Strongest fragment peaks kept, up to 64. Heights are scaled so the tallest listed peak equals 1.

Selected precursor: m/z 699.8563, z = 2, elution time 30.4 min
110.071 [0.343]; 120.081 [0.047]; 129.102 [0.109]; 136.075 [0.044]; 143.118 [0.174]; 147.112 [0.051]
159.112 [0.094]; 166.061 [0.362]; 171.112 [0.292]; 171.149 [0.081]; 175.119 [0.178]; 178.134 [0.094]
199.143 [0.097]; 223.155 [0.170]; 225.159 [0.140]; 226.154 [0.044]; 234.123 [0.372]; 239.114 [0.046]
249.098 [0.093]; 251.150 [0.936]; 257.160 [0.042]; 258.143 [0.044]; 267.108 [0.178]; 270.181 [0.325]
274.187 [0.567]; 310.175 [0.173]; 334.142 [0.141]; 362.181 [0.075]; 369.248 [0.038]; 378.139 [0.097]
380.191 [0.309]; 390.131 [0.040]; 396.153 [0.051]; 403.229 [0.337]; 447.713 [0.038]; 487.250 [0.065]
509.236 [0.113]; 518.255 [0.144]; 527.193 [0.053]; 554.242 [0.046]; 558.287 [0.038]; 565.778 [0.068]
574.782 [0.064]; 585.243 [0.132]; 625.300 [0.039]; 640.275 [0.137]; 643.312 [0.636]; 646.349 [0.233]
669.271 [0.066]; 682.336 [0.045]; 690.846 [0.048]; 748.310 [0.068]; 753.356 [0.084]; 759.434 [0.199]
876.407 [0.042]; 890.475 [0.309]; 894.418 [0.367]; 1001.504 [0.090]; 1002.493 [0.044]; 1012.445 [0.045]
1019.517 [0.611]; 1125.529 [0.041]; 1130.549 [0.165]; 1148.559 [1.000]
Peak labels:
  175.119 y1
  274.187 y2
  403.229 y3
  518.255 y4
  646.349 y5
  759.434 y6
  890.475 y7
  1019.517 y8
  1148.559 y9
  574.782 y9^2
  643.312 y10^2
  251.150 b2
  380.191 b3
  509.236 b4
  640.275 b5
  753.356 b6
  1125.529 b9
  257.160 y2-NH3
  1001.504 y8-H2O
  1002.493 y8-NH3
  1130.549 y9-H2O
  565.778 y9-H2O^2
  362.181 b3-H2O
  223.155 a2
  690.846 parent-H2O^2
  239.114 internal HE-CO
  249.098 internal HE-H2O
  267.108 internal HE
  378.139 internal HEE-H2O
  390.131 internal EEM
  396.153 internal HEE
  527.193 internal HEEM
  110.071 H immonium
Best candidate: IHEEMLKDEVR
Est. probability: 99%
Chemical formula: C59H99N17O20S
Intensity explained: 67%
Order taken from the database: none

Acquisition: Source organism: Homo sapiens. Fragmentation technique: HCD.